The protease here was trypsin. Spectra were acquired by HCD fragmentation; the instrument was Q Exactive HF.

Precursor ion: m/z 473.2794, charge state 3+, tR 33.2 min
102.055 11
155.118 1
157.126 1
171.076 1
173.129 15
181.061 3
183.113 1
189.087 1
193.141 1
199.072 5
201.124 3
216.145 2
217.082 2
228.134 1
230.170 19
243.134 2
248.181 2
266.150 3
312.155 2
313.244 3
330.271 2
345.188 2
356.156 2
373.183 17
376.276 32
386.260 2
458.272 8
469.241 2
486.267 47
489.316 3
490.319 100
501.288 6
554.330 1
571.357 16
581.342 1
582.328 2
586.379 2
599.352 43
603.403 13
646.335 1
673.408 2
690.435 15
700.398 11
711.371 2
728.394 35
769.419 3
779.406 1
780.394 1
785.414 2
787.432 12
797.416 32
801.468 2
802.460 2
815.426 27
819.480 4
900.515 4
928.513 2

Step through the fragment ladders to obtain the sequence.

The 3+ precursor at m/z 473.2794 corresponds to a neutral mass of 1416.816 Da.

y ions: C-terminus first, starting mass water plus a proton (19.018):
y1 376.276: +357.258 = K(+229.16)
y2 490.319: +114.043 = N
y3 603.403: +113.084 = L/I
y4 690.435: +87.032 = S
y5 819.480: +129.045 = E
Last y -> MH+ (whole peptide): 598.34 = a stretch of undetermined residues

The b ions, taken from the N-terminus, build up from a proton (1.007):
b? 373.183: +372.176 = maybe W + W
b? 486.267: +113.084 = L/I
b? 599.352: +113.085 = L/I
b? 728.394: +129.042 = E
b? 815.426: +87.032 = S
b? 928.513: +113.087 = L/I
Final b -> MH+ less water: 471.30 = a gap that could be K(+229.16) + N

Together the steps give {372.176}LLESLNK[+229.1629], with each open stretch written as its mass. L stands for leucine or isoleucine, which have the same mass.

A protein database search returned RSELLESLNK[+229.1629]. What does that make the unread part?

Gap 372.176 -> RSE (372.176)
Whole peptide: calculated 1416.814 Da, measured 1416.816.

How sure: 99%
Fragment ions: 490.32 y2, 486.27 b4, 599.35 b5, 728.39 b6, 376.28 y1, 797.42 b7-H2O, 815.43 b7, 230.17 intact tag, 373.18 b3, 571.36 a5, 690.44 y4, 173.13 int. SL-CO, 603.40 y3, 787.43 a7, 700.40 a6, 102.06 Imm-E, 458.27 y6-NH3(2+), 199.07 int. SE-H2O, 900.52 a8, 819.48 y5, 201.12 int. SL, 673.41 y4-NH3, 801.47 y5-H2O, 243.13 int. EL, 216.15 a2, 469.24 b4-NH3, 356.16 b3-NH3, 586.38 y3-NH3, 928.51 b8, 217.08 int. SE, 345.19 a3, 711.37 b6-NH3, 582.33 b5-NH3, 581.34 b5-H2O, 183.11 int. SL-H2O, 189.09 int. SE-CO, 228.13 int. LN